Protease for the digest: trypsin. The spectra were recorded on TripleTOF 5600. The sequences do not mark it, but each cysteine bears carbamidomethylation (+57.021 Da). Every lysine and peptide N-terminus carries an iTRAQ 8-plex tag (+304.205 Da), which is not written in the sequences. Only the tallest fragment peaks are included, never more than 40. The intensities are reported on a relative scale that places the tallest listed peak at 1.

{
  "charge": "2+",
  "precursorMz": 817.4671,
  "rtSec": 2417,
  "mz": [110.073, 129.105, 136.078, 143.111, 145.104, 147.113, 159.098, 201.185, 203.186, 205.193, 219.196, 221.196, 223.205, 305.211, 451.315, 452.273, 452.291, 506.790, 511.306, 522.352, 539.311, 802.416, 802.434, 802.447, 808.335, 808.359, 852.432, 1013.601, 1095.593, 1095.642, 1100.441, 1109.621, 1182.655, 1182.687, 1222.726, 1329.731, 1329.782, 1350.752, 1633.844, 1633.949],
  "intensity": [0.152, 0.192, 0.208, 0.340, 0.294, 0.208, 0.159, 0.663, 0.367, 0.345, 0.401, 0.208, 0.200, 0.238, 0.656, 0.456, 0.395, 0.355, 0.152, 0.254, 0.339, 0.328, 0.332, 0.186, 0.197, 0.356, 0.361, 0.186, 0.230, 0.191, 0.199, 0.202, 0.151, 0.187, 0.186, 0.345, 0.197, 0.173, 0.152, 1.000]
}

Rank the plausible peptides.
FSPTDFLAK
Estimated confidence: 99%

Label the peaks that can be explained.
{"y1": 451.32, "y2": 522.35, "y7": 1095.64, "y8": 1182.66, "b1": 452.27, "b2": 539.31, "b5": 852.43, "a2": 511.31, "tag ion": 305.21}

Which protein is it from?
PROP1-like PPR domain-containing protein (LRPPRC, A0ABI7XU63), residues 179 to 187.